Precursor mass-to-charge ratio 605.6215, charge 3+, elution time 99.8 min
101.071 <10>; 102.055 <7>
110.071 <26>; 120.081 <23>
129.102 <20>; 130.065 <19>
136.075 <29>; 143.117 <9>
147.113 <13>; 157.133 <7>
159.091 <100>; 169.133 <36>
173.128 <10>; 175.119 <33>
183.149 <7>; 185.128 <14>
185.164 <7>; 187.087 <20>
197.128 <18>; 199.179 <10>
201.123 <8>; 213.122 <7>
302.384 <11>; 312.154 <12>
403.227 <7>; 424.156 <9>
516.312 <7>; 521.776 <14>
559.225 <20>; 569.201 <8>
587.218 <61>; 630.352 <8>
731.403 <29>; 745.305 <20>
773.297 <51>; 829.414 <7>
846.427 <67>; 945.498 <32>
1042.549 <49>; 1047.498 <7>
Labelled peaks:
- imm H, 110.071
- imm Y, 136.075
- imm W, 159.091
- int(PV-CO), 169.133
- y1, 175.119
- int(PV), 197.128
- int(PVD), 312.154
- y3, 403.227
- b5, 424.156
- y4, 516.312
- y9++, 521.776
- a6, 559.225
- b6, 587.218
- y5, 630.352
- y6, 731.403
- a7, 745.305
- b7, 773.297
- y7, 846.427
- y8, 945.498
- y9, 1042.549
Peptide: HGDGGYWPVDTNLIDR (99%)
Chemical formula: C80H115N23O26 | Precursor error: +2.4 ppm | Explained intensity: 74% | Bonds covered: 10 of 15 | Observed mass: 1813.843 Da | Order not shown by the fragments: H1-G5, I14-D15

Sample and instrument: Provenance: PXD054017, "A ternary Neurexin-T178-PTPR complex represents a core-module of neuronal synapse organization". Species listed for the study: Mus musculus and Rattus norvegicus. Recorded for this sample: material: brain membrane fraction; treatment: none (input membranes); method: Q Exactive HF-X, HCD top25. The digestion used trypsin. Fragmentation = HCD.